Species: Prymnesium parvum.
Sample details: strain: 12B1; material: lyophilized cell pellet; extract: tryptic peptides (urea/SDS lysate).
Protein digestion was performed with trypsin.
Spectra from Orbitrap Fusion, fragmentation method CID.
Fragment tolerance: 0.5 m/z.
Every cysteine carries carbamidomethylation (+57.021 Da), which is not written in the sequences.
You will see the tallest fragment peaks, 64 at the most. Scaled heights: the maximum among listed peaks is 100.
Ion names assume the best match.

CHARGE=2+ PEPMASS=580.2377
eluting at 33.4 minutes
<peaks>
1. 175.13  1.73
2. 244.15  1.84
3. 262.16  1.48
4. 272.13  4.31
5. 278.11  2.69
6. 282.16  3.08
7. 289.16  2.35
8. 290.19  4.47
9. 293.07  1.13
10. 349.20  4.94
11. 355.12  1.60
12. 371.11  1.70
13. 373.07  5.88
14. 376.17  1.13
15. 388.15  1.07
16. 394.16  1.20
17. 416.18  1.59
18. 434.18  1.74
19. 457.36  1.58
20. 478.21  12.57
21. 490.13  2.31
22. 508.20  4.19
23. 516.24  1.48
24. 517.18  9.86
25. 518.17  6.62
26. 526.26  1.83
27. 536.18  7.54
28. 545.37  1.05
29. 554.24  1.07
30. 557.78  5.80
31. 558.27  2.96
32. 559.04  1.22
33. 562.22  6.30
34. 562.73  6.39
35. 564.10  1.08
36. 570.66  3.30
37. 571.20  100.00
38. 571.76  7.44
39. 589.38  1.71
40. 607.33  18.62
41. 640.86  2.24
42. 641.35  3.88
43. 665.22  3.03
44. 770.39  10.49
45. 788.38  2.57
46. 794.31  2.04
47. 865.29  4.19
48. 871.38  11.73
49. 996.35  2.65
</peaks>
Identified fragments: y2 +MK (278.11); y3 +A (349.20); y4 +E (478.21); y5 +E (607.33); y6 +Y (770.39); y7 +T (871.38); b2 +QC (289.16); b2-17 (272.13); b3-17 (373.07); b4-17 (536.18); b5-17 (665.22); b6-17 (794.31); b7-17 (865.29); b8-17 (996.35); precursor-18^2 (571.20)
Ranked matches: {"QCTYEEAMK": "near certain"}
Modified residues: only the fixed ones
Share of listed intensity explained: 66%
Cleavages seen: 6 of 8
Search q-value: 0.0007
Precursor neutral mass: 1158.461 Da